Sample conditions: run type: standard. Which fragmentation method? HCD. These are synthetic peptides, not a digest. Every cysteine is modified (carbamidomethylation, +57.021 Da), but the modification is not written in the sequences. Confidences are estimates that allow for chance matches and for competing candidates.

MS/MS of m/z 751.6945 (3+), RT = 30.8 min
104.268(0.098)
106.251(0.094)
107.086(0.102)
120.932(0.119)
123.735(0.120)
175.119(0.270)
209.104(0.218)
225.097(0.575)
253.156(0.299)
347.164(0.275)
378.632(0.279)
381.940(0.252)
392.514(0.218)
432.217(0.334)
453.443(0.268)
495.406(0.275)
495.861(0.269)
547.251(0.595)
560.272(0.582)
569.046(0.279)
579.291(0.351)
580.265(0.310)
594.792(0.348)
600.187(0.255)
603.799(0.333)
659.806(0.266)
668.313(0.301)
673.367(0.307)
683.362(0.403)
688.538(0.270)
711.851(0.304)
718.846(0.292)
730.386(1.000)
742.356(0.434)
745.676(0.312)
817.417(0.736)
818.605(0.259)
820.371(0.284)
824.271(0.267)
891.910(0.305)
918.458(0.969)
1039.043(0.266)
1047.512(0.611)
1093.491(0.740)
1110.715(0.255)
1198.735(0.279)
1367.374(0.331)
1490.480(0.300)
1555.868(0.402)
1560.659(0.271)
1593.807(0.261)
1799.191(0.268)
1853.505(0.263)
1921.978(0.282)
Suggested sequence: SHPLGSPGSASDLETSGLQEQR
Confidence: 99%
Molecular formula: C92H149N29O37 | Theoretical neutral mass: 2252.0669 Da | Precursor mass error: -2.3 ppm | Explained intensity: 45% | Backbone bonds with an ion: 11 of 21 | Precursor neutral mass: 2252.062 Da | Order taken from the database: S1-H2, P3-S6, P7-D12, E20-Q21
Ions assigned: 175.119 y1 | 432.217 y3 | 560.272 y4 | 673.367 y5 | 730.386 y6 | 817.417 y7 | 918.458 y8 | 1047.512 y9 | 225.097 b2 | 579.291 b6 | 1093.491 b12 | 547.251 b12²⁺ | 603.799 b13²⁺ | 668.313 b14²⁺ | 718.846 b15²⁺ | 594.792 b13-H2O²⁺